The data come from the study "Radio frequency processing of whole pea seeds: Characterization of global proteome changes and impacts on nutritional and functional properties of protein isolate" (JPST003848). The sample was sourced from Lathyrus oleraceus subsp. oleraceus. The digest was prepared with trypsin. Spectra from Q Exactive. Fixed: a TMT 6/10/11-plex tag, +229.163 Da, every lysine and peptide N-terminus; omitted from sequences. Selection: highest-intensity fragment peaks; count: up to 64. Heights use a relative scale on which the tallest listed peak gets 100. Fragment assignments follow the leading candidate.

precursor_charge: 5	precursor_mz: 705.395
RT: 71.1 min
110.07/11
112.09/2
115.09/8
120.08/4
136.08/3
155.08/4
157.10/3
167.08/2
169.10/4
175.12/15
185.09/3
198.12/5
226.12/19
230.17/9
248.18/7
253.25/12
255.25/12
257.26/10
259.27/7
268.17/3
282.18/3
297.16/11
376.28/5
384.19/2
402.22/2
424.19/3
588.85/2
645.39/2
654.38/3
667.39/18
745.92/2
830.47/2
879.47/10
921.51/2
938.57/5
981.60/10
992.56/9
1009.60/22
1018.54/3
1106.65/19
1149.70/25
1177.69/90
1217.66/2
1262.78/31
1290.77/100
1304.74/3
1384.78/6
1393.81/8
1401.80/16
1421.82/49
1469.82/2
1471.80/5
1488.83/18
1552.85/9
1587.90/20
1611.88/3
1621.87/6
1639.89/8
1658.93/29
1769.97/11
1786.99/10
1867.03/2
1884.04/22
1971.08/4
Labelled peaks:
175.12 → y(1) +R
667.39 → y(5)
879.47 → y(7) +PD
1304.74 → y(11)
1401.80 → y(12) +P
1488.83 → y(13) +S
1587.90 → y(14) +V
1658.93 → y(15) +A
1786.99 → y(16) +Q
1884.04 → y(17) +P
1971.08 → y(18) +S
402.22 → b(2) +GD
938.57 → b(7)
1009.60 → b(8) +A
1106.65 → b(9) +P
1177.69 → b(10) +A
1290.77 → b(11) +L
1421.82 → b(12) +M
1552.85 → b(13) +M
1639.89 → b(14) +S
424.19 → y(3)-NH3
1018.54 → y(8)-NH3
1384.78 → y(12)-NH3
1471.80 → y(13)-NH3
1769.97 → y(16)-NH3
1867.03 → y(17)-NH3
654.38 → b(4)-NH3
1621.87 → b(14)-H2O
981.60 → a(8)
1149.70 → a(10)
1262.78 → a(11)
1393.81 → a(12)
1611.88 → a(14)
155.08 → internal PG
167.08 → internal SP-H2O
169.10 → internal AP
185.09 → internal SP
198.12 → internal PQ-CO
226.12 → internal PQ
268.17 → internal PLG
282.18 → internal PAL
297.16 → internal PQA
384.19 → internal SPQA
110.07 → immonium H
112.09 → immonium R-NH3
230.17 → cleaved tag
Candidate peptides:
1. GDRLPLGAPALMMSPQAVSPGLVRPDLLHER (confident, 99%)
Modified residues: only the fixed ones; Elemental formula: C152[13C]4H261N44[15N]O43S2; Calculated monoisotopic mass: 3521.9166 Da; Bond coverage: 18 of 30; Organism: Pisum sativum; Precursor neutral mass: 3521.939 Da; Order not fixed by the main ion series: G1-D2, R3-G7, G21-R24, P25-D26, L27-E30